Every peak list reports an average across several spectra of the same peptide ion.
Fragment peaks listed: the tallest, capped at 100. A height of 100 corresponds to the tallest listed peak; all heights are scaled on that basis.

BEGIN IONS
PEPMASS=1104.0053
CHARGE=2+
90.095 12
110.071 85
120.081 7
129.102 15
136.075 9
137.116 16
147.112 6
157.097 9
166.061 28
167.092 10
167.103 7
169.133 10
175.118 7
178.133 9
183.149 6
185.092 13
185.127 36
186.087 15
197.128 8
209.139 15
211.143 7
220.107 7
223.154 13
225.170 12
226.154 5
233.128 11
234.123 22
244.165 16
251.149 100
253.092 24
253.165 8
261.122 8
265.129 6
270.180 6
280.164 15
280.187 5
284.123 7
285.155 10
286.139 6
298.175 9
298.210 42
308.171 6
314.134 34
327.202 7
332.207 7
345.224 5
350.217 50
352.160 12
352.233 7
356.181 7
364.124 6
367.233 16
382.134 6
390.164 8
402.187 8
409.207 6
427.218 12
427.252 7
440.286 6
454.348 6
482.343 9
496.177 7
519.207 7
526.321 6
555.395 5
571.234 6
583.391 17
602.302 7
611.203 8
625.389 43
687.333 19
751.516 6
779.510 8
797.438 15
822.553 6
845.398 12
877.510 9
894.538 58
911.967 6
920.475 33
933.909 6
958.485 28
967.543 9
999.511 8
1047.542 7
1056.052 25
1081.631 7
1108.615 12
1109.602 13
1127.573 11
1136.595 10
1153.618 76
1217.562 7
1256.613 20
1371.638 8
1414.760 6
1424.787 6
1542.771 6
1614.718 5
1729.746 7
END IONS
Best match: LHVHDEN[Deamidated]N[Deamidated]EC[Carbamidomethyl]GIGDVVEIR
Certainty: toss-up, 60%
Other contenders: none of these - toss-up, 40%
Peak annotations: 110.07 imm(H), 175.12 y1, 223.15 a2, 251.15 b2, 332.21 b3-H2O, 350.22 b3, 602.30 b5

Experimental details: The analysed material came from Escherichia coli. Fragmentation method: HCD.